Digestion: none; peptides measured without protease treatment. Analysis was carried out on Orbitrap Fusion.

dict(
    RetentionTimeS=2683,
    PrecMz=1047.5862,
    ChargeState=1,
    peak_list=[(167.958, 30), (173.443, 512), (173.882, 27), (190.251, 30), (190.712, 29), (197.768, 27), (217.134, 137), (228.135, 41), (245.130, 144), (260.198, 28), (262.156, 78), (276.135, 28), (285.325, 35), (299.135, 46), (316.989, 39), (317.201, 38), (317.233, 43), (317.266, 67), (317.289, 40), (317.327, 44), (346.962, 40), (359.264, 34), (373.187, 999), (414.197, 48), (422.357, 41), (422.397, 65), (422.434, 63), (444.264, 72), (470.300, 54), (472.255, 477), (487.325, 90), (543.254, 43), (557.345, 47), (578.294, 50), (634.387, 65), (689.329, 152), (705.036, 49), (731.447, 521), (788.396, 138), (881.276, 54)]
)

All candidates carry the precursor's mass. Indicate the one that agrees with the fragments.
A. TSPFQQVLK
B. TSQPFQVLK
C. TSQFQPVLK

TSQPFQVLK, listed as B.

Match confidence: firm
Peaks accounted for: y2 = 260.198; y3 = 359.264; internal-QPF = 373.187; b4 = 414.197; y4-NH3 = 470.300; internal-PFQV = 472.255; y4 = 487.325; b5-H2O = 543.254; y5 = 634.387; b6 = 689.329; y6 = 731.447; b7 = 788.396